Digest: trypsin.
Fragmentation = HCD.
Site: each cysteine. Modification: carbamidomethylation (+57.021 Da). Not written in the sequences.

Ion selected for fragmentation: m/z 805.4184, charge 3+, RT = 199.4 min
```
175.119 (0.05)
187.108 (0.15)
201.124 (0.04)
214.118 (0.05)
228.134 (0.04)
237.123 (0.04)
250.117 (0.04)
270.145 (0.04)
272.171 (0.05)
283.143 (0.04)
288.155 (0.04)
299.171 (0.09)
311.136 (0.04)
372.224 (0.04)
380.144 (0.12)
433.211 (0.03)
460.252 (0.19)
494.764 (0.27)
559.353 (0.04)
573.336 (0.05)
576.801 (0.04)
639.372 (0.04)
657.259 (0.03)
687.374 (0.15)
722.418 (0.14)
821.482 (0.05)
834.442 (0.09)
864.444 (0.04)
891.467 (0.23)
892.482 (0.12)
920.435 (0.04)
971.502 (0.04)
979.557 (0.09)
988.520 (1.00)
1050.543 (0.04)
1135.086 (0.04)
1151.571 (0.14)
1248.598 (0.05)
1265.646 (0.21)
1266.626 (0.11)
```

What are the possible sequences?
SVTYDLSK(carb)LVNYPGFNISTPR (confidence 95%)

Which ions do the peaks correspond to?
175.119 [y1], 272.171 [y2], 460.252 [y4], 573.336 [y5], 687.374 [y6], 834.442 [y7], 891.467 [y8], 988.520 [y9], 494.764 [y9^2], 1151.571 [y10], 1265.646 [y11], 187.108 [b2], 288.155 [b3], 1050.543 [b9], 864.444 [b15^2], 971.502 [y9-NH3], 1248.598 [y11-NH3], 270.145 [b3-H2O], 433.211 [b4-H2O], 920.435 [b8-NH3], 201.124 [internal-VT], 214.118 [internal-VN], 228.134 [internal-NI], 372.224 [internal-LSK(carb)], 380.144 [internal-TYD]

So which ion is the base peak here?
Assignment for m/z 988.520: y9, i.e. the last 9 residues (PGFNISTPR), charge 1+.